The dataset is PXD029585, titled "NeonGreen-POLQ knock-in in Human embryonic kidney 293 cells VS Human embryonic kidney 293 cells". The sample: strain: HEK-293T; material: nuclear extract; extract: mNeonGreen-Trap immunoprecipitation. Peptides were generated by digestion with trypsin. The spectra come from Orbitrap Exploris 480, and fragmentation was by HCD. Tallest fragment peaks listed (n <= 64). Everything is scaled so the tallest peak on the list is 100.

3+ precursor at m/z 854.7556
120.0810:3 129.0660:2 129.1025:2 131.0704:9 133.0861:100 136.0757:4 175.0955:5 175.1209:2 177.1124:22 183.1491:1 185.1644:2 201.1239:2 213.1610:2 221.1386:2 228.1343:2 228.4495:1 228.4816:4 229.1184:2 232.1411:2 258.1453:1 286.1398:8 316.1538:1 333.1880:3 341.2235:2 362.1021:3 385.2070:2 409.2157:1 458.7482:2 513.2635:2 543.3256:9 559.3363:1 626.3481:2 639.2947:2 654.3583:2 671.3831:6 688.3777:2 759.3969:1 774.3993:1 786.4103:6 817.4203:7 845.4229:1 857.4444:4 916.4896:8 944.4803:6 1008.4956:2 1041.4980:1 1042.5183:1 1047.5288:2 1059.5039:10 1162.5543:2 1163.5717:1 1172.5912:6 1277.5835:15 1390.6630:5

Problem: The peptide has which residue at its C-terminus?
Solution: That is arginine (R).

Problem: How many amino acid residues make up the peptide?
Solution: It contains 23 residues.

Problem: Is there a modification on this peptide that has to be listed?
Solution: No reportable modification.

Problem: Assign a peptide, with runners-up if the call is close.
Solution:
1. RLAFAEEVMDDILDSADQPLTGR [99%]

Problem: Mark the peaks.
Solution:
- b_11, 1277.5835
- y_10, 1059.5039
- y_5, 543.3256
- b_8, 916.4896
- b_7, 817.4203
- y_11, 1172.5912
- y_6, 671.3831
- y_7, 786.4103
- y_9, 944.4803
- b_12, 1390.6630
- y_8, 857.4444
- Imm-F, 120.0810
- MDD internal, 362.1021
- y_3, 333.1880
- b_6, 688.3777
- y_2, 232.1411
- b_9, 1047.5288
- b_8^2, 458.7482
- y_1, 175.1209
- y_6-17, 654.3583
- b_10, 1162.5543
- b_11^2, 639.2947
- b_7^2, 409.2157
- y_10-18, 1041.4980
- b_5, 559.3363

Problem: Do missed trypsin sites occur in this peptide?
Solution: Cleavage was missed after R1, for a total of 1.

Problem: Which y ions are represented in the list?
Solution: y1, y2, y3, y5, y6, y7, y8, y9, y10 and y11.

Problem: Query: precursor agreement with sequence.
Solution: The m/z calculates to 854.7550, so the error is +0.7 ppm.